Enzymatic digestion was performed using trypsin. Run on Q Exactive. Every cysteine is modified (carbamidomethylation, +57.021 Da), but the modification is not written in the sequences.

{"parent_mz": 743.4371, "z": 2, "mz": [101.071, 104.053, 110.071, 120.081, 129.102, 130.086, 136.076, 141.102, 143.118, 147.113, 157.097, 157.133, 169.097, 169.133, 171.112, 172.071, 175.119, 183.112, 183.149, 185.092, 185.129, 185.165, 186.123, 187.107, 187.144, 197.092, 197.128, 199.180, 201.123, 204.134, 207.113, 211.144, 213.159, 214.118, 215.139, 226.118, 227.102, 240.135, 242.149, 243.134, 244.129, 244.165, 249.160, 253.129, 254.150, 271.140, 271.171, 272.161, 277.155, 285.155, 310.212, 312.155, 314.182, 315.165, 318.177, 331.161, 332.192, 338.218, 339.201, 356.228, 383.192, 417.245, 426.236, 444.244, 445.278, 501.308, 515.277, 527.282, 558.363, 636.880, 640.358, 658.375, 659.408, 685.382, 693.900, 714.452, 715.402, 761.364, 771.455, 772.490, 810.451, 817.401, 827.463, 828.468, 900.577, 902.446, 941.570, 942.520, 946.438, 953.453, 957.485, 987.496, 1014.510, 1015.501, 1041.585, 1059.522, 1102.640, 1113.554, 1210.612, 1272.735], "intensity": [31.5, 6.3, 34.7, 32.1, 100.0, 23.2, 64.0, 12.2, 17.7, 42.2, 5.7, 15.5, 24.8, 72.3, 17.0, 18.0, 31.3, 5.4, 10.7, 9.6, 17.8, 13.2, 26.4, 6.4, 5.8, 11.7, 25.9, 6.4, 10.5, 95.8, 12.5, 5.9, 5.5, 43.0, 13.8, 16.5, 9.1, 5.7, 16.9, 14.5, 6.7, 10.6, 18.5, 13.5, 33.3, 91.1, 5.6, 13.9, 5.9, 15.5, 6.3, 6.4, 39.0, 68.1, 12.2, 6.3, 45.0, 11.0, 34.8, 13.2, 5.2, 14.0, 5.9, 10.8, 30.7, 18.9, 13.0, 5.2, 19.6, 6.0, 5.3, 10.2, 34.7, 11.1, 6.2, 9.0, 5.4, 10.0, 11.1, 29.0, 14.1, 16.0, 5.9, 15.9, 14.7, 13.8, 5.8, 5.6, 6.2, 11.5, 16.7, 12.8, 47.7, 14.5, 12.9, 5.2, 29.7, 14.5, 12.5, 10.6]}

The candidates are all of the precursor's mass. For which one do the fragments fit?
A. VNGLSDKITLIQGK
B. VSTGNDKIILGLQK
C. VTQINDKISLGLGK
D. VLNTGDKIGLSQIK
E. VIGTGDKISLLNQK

A
How many b and y ions does each candidate match? 16 for A, 6 for B, 4 for C, 4 for D and 3 for E.

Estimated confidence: 0.99
Ion assignments: y(1)+ +K = 147.113, y(2)+ +G = 204.134, y(3)+ +Q = 332.192, y(4)+ +I = 445.278, y(5)+ +L = 558.363, y(6)+ +T = 659.408, y(7)+ +I = 772.490, y(8)+ +K = 900.577, y(10)+ +SD = 1102.640, y(12)+ +GL = 1272.735, y(12)++ = 636.880, y(13)++ +N = 693.900, b(2)+ +VN = 214.118, b(3)+ +G = 271.140, b(8)+ = 827.463, b(10)+ +TL = 1041.585, y(1)-H2O+ = 129.102, y(1)-NH3+ = 130.086, y(2)-NH3+ = 187.107, y(3)-H2O+ = 314.182, y(3)-NH3+ = 315.165, y(13)-NH3++ = 685.382, b(2)-NH3+ = 197.092, b(3)-H2O+ = 253.129, a(2)+ = 186.123, int NGL = 285.155, int SDK = 331.161, int LSDK = 444.244, immonium Q = 101.071